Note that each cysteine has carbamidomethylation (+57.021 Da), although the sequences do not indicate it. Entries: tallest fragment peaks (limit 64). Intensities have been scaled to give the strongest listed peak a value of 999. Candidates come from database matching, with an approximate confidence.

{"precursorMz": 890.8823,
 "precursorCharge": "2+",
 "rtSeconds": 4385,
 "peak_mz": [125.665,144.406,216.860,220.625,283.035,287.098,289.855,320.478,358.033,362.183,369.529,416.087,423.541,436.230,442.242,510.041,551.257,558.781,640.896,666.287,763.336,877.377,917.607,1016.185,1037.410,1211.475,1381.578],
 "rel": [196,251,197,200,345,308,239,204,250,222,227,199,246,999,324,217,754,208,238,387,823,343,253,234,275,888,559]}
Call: GDNLGLSSCNPN[+0.9840]DGFGR
Confidence in the match: secure
Modifications: deamidation on N12 | Elemental formula: C71H109N23O29S | Precursor error: +1.0 ppm | Share of listed intensity explained: 58% | Backbone bonds with an ion: 9 of 16 | Protein match: Fibrinogen gamma chain (FGG, A0A671YIN0) | Species: Sparus aurata | Neutral mass: 1779.750 Da | Stretches of unproven order: G1-N3, G5-L6, G14-R17
Fragment ions: y4 at 436.23, y5 at 551.26, y6 at 666.29, y7 at 763.34, y8 at 877.38, y9 at 1037.41, y11 at 1211.48, y13 at 1381.58, b3 at 287.10, y3-NH3 at 362.18

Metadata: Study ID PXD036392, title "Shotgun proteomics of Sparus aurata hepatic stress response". This sample is of Sparus aurata origin. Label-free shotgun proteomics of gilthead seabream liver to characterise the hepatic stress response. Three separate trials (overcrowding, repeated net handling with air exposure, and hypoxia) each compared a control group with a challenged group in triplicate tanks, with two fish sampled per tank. Sample details: material: liver; trial: net handling; time: 45 days. The sample was digested using trypsin. Analysis was carried out on Q Exactive.